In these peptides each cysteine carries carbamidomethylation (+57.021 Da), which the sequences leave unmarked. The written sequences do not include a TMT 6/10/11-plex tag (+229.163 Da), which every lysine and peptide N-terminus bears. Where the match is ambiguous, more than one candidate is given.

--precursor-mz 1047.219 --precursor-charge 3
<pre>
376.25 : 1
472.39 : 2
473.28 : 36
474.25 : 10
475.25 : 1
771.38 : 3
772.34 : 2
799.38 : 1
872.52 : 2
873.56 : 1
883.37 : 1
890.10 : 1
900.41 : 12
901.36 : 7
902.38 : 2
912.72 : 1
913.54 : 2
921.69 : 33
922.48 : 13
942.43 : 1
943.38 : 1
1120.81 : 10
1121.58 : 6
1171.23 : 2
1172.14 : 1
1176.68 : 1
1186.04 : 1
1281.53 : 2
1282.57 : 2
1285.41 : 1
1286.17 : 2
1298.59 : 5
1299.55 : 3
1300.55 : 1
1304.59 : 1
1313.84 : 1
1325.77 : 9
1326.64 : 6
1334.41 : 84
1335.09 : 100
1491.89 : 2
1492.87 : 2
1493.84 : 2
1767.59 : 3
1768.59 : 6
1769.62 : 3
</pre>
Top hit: QRQEEPPPGPQRPDQSAAAAGPGDPK
How sure: very likely
Mods: only the fixed ones; Explained intensity: 53%; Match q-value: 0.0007; Taxon: Homo sapiens; Neutral mass: 3138.635 Da
Ions assigned: y2 (473.28), y12 (1298.59), y21++ (1120.81), b4 (771.38), b5 (900.41), b14++ (921.69), b24++ (1334.41), y14-H2O (1492.87), y2 13C (474.25), b4 13C (772.34), b5 13C (901.36), y12 13C (1299.55), y14-H2O 13C (1493.84)

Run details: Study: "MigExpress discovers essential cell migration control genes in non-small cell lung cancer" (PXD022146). This one is from Homo sapiens. Experimental condition: material: cultured cells (cell lysate); medium: RPMI with 10% FBS. The protease here was trypsin. For these measurements the instrument was Orbitrap Fusion Lumos and fragmentation was done by CID. The fragment scans are low resolution (about ±0.5 m/z).